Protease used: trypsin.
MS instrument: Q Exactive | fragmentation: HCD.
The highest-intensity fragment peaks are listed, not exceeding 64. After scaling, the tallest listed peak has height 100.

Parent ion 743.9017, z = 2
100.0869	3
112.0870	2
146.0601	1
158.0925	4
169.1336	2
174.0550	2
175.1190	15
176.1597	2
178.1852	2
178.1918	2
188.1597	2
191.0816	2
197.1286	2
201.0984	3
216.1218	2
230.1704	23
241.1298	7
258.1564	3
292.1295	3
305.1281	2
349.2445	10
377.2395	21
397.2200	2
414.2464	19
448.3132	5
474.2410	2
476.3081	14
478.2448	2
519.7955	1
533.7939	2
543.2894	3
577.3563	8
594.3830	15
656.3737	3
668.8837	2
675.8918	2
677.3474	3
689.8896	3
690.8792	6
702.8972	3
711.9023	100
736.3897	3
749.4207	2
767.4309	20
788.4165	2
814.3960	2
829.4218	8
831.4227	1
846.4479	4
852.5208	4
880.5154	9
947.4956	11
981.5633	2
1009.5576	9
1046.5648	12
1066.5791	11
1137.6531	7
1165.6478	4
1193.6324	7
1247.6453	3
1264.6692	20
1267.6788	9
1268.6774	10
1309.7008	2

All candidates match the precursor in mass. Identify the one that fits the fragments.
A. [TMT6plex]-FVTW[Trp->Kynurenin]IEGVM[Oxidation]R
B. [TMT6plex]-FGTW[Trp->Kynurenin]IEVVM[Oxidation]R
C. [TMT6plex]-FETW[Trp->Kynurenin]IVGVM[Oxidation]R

Answer: A
Matched b and y ions by option: 10 for A, 4 for B and 6 for C.

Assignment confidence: 90%
Ions assigned: 175.1190 is y1 | 478.2448 is y4 | 377.2395 is b1 | 476.3081 is b2 | 577.3563 is b3 | 767.4309 is b4 | 880.5154 is b5 | 1009.5576 is b6 | 1066.5791 is b7 | 1165.6478 is b8 | 158.0925 is y1-NH3 | 258.1564 is y2-CH4SO | 305.1281 is y2-NH3 | 414.2464 is y4-CH4SO | 543.2894 is y5-CH4SO | 656.3737 is y6-CH4SO | 846.4479 is y7-CH4SO | 947.4956 is y8-CH4SO | 1046.5648 is y9-CH4SO | 749.4207 is b4-H2O | 349.2445 is a1 | 448.3132 is a2 | 852.5208 is a5 | 981.5633 is a6 | 1137.6531 is a8 | 711.9023 is precursor-CH4SO++ | 112.0870 is imm. R-NH3 | 230.1704 is whole tag